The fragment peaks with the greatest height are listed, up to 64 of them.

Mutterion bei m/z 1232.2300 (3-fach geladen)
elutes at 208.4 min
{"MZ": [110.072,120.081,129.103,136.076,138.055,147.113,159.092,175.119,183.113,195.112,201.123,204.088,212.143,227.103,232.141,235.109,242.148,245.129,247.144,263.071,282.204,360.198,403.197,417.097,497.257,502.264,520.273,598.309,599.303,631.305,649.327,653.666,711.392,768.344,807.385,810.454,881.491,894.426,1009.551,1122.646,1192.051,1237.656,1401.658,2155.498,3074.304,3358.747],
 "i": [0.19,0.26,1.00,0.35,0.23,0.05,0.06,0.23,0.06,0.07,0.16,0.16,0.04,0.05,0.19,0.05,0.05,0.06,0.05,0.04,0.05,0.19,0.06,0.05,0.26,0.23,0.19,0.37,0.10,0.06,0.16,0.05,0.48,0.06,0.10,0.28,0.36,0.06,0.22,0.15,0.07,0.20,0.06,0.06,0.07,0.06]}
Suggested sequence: EVKYEPFSFADDIGSN[+0.9840]NC[+57.0215]GYYDLQAVLTHQGR
Certainty: 45%
Competing matches: EVKYEPFSFADDIGSNN[+0.9840]C[+57.0215]GYYDLQAVLTHQGR [40%]
Protein match: Ubiquitin carboxyl-terminal hydrolase 14 (USP14, P54578)
Location: 398-429
Organism: Homo sapiens
Assignments (first sequence): 110.072: imm(H); 120.081: imm(F); 136.076: imm(Y); 175.119: y1; 201.123: a2; 227.103: int EP; 232.141: y2; 235.109: int FS; 242.148: int LQ; 245.129: int PF; 360.198: y3; 497.257: y4; 502.264: b4-H2O; 520.273: b4; 598.309: y5; 631.305: b5-H2O; 649.327: b5; 711.392: y6; 810.454: y7; 881.491: y8; 1009.551: y9; 1122.646: y10; 1237.656: y11

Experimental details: Species sampled: Homo sapiens. Protease for the digest: trypsin. Fragmentation used: HCD.